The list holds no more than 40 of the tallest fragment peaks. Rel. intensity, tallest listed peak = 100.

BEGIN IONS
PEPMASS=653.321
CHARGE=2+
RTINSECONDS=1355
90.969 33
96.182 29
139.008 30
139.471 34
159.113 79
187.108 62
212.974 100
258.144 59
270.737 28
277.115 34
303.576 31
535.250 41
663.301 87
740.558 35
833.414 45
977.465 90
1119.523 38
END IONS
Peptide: SVAAGSGLGASGTDR (0.90)
Elemental formula: C51H88N18O22
Bond coverage: 6 of 14
Protein's organism: Bos taurus
Residues the ladder does not order: S1-V2, G5-S6, G7-L8, G9-A10, S11-R15
Fragment assignments: 159.113 -> a2, 187.108 -> b2, 258.144 -> b3, 535.250 -> y5, 663.301 -> y7, 833.414 -> y9, 977.465 -> y11, 1119.523 -> y13

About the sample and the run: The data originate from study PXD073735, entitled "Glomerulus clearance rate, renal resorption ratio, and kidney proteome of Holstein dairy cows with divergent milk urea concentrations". The sample analysed here came from Bos taurus. Conditions of this sample: strain: German Holstein; material: kidney cortex and medulla; medium: total mixed ration, 15% crude protein. Proteins were proteolysed with trypsin. The spectra were recorded on Q Exactive HF.